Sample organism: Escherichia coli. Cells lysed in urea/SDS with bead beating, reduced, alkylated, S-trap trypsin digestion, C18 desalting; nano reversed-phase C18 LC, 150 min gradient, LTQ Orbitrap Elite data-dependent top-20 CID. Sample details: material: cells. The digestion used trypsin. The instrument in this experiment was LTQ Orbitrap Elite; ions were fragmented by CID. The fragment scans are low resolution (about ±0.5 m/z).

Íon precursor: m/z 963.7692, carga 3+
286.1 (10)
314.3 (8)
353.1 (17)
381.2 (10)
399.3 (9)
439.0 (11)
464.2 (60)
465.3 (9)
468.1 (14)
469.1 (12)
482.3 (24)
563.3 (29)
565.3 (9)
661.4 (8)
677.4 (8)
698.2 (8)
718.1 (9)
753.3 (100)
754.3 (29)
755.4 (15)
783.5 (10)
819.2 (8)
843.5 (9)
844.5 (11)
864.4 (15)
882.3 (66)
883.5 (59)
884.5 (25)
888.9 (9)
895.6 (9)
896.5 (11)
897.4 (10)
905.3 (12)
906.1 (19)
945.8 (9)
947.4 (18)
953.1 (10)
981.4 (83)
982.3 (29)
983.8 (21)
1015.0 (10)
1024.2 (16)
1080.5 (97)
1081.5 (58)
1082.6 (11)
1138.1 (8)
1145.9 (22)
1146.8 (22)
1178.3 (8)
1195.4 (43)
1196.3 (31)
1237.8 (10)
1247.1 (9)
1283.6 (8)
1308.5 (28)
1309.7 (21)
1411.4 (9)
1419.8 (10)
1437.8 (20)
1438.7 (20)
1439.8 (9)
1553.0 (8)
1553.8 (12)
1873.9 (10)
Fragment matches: no ion series assigned
ID: no reliable match